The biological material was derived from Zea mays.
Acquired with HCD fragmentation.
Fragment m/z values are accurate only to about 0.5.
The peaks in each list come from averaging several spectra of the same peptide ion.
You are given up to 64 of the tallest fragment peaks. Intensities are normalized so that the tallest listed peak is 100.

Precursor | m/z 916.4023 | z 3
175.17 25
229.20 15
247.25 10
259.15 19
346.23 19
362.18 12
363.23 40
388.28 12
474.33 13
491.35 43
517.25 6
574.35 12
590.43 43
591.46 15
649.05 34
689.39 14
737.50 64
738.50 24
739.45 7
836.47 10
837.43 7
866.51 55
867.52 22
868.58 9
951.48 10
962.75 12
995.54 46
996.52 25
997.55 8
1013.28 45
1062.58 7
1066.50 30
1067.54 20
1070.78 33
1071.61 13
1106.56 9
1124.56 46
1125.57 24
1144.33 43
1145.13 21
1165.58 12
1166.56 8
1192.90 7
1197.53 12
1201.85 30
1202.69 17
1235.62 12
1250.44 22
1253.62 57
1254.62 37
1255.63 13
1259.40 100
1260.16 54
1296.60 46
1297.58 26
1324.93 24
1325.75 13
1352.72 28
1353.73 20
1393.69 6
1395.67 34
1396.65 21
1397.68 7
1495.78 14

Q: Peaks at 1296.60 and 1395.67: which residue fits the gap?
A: Difference 99.07, in line with valine (V) (residue mass 99.07).

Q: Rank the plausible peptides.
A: VMDDFDTSRNDVVEEEEFVQGMR (0.99)

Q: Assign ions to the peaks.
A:
mz,ion
175.17,y1+
346.23,b3+
362.18,b6++
363.23,y3+
474.33,y4-NH3+
491.35,y4+
590.43,y5+
649.05,b11++
689.39,b12-H2O++
737.50,y6+
738.50,y6+ 13C
866.51,y7+
867.52,y7+ 13C
962.75,y16++
995.54,y8+
996.52,y8+ 13C
1013.28,y17++
1070.78,y18++
1106.56,y9-H2O+
1124.56,y9+
1125.57,y9+ 13C
1144.33,y19++
1201.85,y20++
1235.62,y10-H2O+
1253.62,y10+
1254.62,y10+ 13C
1259.40,y21++
1296.60,b11+
1297.58,b11+ 13C
1324.93,y22++
1352.72,y11+
1353.73,y11+ 13C
1395.67,b12+
1396.65,b12+ 13C

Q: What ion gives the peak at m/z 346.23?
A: The signal at m/z 346.23 is annotated b3+: the first 3 residues (VMD), charge 1+.

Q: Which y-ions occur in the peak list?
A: y1, y3, y4, y5, y6, y7, y8, y9, y10, y11, y16, y17, y18, y19, y20, y21 and y22.